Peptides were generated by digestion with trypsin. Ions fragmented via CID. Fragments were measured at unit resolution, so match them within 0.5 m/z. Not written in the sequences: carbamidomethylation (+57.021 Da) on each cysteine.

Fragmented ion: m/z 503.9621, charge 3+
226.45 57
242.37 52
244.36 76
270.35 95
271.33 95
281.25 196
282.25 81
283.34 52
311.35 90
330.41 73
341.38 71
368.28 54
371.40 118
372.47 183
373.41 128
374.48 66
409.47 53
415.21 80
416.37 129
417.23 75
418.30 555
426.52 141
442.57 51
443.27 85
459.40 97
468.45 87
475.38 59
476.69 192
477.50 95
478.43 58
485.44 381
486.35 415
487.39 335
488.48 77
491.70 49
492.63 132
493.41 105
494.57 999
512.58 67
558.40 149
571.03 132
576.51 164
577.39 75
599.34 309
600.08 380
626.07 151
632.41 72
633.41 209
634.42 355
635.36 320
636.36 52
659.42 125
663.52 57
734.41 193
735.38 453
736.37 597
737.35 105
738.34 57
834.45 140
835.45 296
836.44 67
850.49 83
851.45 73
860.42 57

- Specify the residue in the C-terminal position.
  R (arginine).

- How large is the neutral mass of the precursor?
  M = (m/z − 1.00728) × 3 = 1508.864 Da.

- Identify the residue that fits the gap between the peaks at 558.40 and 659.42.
  The residue matching the gap of 101.02 is threonine (T), residue mass 101.05.

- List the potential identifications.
  LKVPNGELTAAQLR (0.99)

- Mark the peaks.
  242.37 [b2] | 244.36 [y4 2+] | 270.35 [y2-H2O] | 330.41 [y6 2+] | 341.38 [b3] | 416.37 [y3] | 426.52 [b8 2+] | 512.58 [b10 2+] | 558.40 [y5] | 626.07 [y12-H2O 2+] | 659.42 [y6]

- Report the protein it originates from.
  Ferredoxin--nitrite reductase, chloroplastic (CHLRE_09g410750v5, A8J4P1), residues 138 to 151 (not unique: other genes encoding it, 1).

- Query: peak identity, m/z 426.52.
  m/z 426.52 = b8 2+; the first 8 residues (LKVPNGEL), charge 2+.